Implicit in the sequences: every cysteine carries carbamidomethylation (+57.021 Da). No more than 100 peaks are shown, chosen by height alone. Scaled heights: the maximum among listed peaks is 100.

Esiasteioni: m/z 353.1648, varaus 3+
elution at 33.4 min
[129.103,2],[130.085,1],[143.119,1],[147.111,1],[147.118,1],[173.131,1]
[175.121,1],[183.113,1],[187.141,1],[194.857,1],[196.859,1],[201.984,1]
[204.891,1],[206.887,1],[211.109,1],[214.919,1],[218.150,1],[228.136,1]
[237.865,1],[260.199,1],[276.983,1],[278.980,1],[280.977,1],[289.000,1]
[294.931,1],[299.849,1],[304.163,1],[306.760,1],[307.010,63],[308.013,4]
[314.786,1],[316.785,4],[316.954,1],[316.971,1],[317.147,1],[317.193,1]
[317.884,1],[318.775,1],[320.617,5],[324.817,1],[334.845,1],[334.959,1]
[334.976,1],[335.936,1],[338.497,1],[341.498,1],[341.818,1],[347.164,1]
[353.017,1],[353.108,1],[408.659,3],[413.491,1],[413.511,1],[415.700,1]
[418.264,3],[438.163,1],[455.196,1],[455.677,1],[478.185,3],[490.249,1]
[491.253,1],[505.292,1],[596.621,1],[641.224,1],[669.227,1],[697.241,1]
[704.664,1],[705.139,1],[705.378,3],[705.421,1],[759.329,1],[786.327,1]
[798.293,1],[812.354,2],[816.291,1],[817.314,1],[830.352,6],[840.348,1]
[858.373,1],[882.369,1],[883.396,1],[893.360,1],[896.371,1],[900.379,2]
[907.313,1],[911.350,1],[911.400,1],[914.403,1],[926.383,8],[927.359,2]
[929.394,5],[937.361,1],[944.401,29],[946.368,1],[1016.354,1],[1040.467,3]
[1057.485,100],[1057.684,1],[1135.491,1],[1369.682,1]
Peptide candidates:
1. INASTDSLAK plus a calcium ion in place of two protons (+37.947 Da), site not determined | 0.40
Peak identities: y1 147.111, y2 218.150, y4 418.264, y7 759.329, y8 830.352, y9 944.401, b2 228.136, b8 840.348, y1-H2O 129.103, y1-NH3 130.085, y8-H2O 812.354, y9-H2O 926.383, y9-NH3 927.359, b2-NH3 211.109, b9-H2O 893.360, precursor-H2O+++ 347.164, precursor 1057.485

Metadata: The study covers Pan troglodytes and Pongo pygmaeus. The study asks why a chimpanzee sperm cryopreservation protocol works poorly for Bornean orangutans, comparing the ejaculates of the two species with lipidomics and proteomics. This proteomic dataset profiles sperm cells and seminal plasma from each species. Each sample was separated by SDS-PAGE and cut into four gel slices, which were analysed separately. Experimental condition: material: sperm cells. Proteolysis was carried out with trypsin. Mass spectrometer: Orbitrap Fusion.